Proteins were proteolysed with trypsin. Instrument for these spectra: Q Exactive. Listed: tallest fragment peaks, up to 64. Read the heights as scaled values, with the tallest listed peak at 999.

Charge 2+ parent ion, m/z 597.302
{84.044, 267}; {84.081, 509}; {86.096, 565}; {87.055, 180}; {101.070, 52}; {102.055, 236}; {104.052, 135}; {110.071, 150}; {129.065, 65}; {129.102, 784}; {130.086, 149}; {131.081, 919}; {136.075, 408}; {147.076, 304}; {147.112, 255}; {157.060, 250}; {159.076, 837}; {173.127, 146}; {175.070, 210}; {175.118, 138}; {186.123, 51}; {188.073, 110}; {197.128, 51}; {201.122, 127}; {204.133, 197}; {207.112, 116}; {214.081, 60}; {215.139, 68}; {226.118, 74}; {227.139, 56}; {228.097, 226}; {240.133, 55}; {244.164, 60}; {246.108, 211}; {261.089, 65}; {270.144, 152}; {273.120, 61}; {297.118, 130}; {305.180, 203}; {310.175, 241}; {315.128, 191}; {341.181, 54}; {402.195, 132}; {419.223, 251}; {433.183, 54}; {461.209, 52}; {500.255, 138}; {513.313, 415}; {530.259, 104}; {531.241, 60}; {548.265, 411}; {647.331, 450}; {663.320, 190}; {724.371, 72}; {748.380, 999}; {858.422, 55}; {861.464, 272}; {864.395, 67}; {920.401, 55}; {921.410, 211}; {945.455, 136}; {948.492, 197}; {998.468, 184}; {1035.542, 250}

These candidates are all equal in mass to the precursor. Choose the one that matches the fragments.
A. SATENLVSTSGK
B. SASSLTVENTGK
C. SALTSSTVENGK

B fits best. A count of matched b and y ions gives 4 for A, 11 for B and 5 for C.

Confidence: high, 99%
Peak identities:
147.112 y1
204.133 y2
305.180 y3
419.223 y4
548.265 y5
647.331 y6
748.380 y7
861.464 y8
948.492 y9
159.076 b2
246.108 b3
129.102 y1-H2O
130.086 y1-NH3
186.123 y2-H2O
402.195 y4-NH3
530.259 y5-H2O
531.241 y5-NH3
228.097 b3-H2O
315.128 b4-H2O
131.081 a2
147.076 int(SS-CO)
157.060 int(SS-H2O)
173.127 int(SL-CO)
175.070 int(SS)
197.128 int(LT-H2O)
201.122 int(SL)
215.139 int(LT)
273.120 int(NTG)
84.044 immonium E-H2O
84.081 immonium K-NH3
86.096 immonium L/I
87.055 immonium N
102.055 immonium E